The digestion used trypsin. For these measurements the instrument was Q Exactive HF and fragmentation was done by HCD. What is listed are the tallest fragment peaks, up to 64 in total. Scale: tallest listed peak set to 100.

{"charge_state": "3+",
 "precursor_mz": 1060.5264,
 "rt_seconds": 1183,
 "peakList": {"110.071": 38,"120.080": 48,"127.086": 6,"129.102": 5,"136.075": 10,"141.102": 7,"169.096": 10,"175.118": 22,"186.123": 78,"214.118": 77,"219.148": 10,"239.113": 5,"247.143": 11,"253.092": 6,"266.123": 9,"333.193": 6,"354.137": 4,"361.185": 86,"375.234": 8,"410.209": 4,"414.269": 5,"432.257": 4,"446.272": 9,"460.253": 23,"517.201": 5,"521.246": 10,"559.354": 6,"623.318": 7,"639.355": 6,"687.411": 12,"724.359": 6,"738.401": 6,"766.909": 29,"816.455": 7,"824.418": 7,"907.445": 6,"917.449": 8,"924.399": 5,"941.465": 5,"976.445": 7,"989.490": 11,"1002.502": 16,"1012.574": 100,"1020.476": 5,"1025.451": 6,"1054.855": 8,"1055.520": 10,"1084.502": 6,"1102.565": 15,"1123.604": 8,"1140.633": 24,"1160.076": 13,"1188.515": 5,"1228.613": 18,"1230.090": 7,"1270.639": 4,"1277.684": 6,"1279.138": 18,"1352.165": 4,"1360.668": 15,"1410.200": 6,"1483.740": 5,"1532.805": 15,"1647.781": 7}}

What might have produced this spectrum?
NVFVYTHDSIGLGEDGPTHQPVEQLASLR
Est. probability: 99%

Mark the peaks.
[(110.071, "Imm-H"), (120.080, "Imm-F"), (136.075, "Imm-Y"), (175.118, "y1"), (186.123, "a2"), (214.118, "b2"), (219.148, "VF-CO internal"), (239.113, "TH internal"), (247.143, "VF internal"), (253.092, "HD internal"), (266.123, "HQ internal"), (333.193, "a3"), (354.137, "THD internal"), (361.185, "b3"), (375.234, "y3"), (410.209, "FVY internal"), (432.257, "a4"), (446.272, "y4"), (460.253, "b4"), (517.201, "YTHD internal"), (559.354, "y5"), (623.318, "b5"), (639.355, "y11 2+"), (687.411, "y6"), (724.359, "b6"), (738.401, "y13 2+"), (766.909, "y14 2+"), (816.455, "y7"), (824.418, "y15 2+"), (917.449, "y17 2+"), (976.445, "b8"), (989.490, "y27 3+"), (1002.502, "y19 2+"), (1012.574, "y9"), (1020.476, "b19 2+"), (1054.855, "prec-NH3 3+"), (1084.502, "b20 2+"), (1102.565, "y21 2+"), (1123.604, "y10-NH3"), (1140.633, "y10"), (1160.076, "y22 2+"), (1228.613, "y23 2+"), (1270.639, "y24-NH3 2+"), (1277.684, "y11"), (1279.138, "y24 2+"), (1352.165, "y25-NH3 2+"), (1360.668, "y25 2+"), (1410.200, "y26 2+"), (1483.740, "y27 2+"), (1532.805, "y14"), (1647.781, "b15")]